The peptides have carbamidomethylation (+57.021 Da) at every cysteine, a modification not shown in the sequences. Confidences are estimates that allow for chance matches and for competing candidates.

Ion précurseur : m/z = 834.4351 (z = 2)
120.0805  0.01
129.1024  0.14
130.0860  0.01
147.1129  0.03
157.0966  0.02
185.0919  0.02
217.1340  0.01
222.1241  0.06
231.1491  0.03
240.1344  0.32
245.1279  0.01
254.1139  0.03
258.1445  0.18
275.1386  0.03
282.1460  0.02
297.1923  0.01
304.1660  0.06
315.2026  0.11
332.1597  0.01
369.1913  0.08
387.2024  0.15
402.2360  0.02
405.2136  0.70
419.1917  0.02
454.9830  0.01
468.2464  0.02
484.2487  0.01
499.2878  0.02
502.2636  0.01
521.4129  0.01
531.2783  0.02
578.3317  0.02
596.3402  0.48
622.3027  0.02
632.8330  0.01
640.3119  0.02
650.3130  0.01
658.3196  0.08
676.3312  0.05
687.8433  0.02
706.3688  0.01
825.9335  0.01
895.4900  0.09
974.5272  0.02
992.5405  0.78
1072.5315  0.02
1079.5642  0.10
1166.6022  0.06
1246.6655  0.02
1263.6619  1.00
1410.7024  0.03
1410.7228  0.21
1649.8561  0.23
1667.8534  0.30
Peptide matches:
1. EKFPSSPPTTPPSPAK: 99%
Modifications: none
Chemical formula: C76H118N18O24
Backbone bonds with an ion: 11 of 15
Source protein: Merozoite surface protein 1 (MSP1, Q8I0U8)
Organism: Plasmodium falciparum
Measured neutral mass: 1666.856 Da
Fragment ions: 147.1129: y1, 315.2026: y3, 402.2360: y4, 499.2878: y5, 596.3402: y6, 895.4900: y9, 992.5405: y10, 1079.5642: y11, 1166.6022: y12, 1263.6619: y13, 1410.7228: y14, 258.1445: b2, 405.2136: b3, 502.2636: b4, 676.3312: b6, 1072.5315: b10, 129.1024: y1-18, 130.0860: y1-17, 297.1923: y3-18, 578.3317: y6-18, 974.5272: y10-18, 240.1344: b2-18, 387.2024: b3-18, 658.3196: b6-18, 1667.8534: p, 157.0966: internal PS-28, 185.0919: internal PS, 217.1340: internal FP-28, 245.1279: internal FP, 282.1460: internal SPP, 332.1597: internal FPS, 419.1917: internal FPSS, 120.0805: immonium F

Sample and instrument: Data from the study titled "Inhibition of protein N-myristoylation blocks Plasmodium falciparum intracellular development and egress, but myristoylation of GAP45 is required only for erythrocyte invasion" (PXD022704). Taxon: Plasmodium falciparum 3D7. The proteins were cleaved with trypsin. What were the spectra measured on? Q Exactive.